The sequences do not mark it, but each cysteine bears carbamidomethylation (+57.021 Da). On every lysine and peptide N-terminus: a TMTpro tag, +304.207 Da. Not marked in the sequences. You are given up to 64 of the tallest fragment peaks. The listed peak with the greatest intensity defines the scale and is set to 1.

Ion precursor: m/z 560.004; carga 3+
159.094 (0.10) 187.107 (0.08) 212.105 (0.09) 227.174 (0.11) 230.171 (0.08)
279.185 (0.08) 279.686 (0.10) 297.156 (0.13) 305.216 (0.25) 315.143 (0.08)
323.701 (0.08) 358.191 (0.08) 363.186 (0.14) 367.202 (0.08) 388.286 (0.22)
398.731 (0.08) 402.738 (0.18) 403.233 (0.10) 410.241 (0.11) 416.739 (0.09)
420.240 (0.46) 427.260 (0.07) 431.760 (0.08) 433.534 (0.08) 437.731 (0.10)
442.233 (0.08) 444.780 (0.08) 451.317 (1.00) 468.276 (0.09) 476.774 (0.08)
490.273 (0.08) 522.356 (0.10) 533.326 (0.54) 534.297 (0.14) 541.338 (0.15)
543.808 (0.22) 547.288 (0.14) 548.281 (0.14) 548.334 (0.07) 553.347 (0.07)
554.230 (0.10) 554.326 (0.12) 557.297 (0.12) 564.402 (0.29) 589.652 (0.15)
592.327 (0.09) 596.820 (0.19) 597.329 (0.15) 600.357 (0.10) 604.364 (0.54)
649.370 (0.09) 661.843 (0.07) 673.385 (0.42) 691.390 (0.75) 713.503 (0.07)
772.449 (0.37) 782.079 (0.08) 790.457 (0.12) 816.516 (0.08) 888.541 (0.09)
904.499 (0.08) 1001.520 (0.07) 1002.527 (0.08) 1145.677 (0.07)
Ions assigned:
m/z 451.317: y1
m/z 564.402: y2
m/z 888.541: y5
m/z 444.780: y5(2+)
m/z 1145.677: y8
m/z 420.240: b1
m/z 533.326: b2
m/z 604.364: b3
m/z 691.390: b4
m/z 790.457: b5
m/z 904.499: b6
m/z 1001.520: b7
m/z 673.385: b4-H2O
m/z 772.449: b5-H2O
m/z 554.326: precursor-NH3(3+)
m/z 187.107: int SV
m/z 227.174: int LL
m/z 1002.527: b7 isotope
Possible sequences:
  DLASVNN(-17.03)LLK: likely
  DLASVN(-17.03)NLLK: long shot
Neutral mass: 1676.990 Da

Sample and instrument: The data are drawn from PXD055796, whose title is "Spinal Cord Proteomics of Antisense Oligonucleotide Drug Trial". Biological source: Homo sapiens. The sample: run type: fraction series; material: spinal cord tissue; extract: high-pH reversed-phase peptide fraction; fraction: 23. The sample was digested using trypsin. Spectra were recorded on Orbitrap Astral using HCD fragmentation.